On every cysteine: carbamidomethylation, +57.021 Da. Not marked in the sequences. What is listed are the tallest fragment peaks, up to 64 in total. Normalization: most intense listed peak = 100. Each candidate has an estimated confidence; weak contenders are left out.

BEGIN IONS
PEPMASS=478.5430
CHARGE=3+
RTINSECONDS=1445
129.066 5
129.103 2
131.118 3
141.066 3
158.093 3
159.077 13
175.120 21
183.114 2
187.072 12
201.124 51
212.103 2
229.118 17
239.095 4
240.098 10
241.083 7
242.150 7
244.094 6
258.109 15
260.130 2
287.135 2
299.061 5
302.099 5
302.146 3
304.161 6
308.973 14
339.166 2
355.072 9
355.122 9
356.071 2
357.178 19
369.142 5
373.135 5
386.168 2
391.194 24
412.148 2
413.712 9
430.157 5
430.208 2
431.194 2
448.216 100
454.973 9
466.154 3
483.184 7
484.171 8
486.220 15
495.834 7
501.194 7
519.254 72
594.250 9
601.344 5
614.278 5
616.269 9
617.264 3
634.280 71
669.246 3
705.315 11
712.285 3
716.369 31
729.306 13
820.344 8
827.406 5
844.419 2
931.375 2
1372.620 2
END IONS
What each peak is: y1 (175.120), y2 (304.161), y3 (391.194), y4 (448.216), y5 (519.254), y5++ (260.130), y6 (634.280), y7 (705.315), y8 (820.344), b2 (229.118), b3 (357.178), b4 (486.220), b5 (614.278), b6 (729.306), y1-NH3 (158.093), y2-NH3 (287.135), y4-H2O (430.208), y4-NH3 (431.194), y6-H2O (616.269), y9-NH3 (931.375), y11-H2O++ (594.250), b3-H2O (339.166), b6-NH3 (712.285), a2 (201.124), internal AG (129.066), internal DA-CO (159.077), internal DA (187.072), internal QE-H2O (240.098), internal LQ (242.150), internal QD (244.094), internal QE (258.109), internal DAD (302.099), internal EQD (373.135), internal QEQ (386.168), internal QDAD (430.157), internal QEQD (501.194)
ID: DLQEQDADAGSER [0.99]
Mods: none
Error: +0.4 ppm
Intensity explained: 77%
Bonds covered: 11 of 12
Source protein: Putative ATP-dependent RNA helicase DHX57 (DHX57, Q6P158)
Species: Homo sapiens
Observed mass: 1432.607 Da
Order not fixed by the main ion series: D1-L2

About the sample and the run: Organism(s): Homo sapiens. Enzymatic digestion was performed using trypsin. Fragmented using HCD.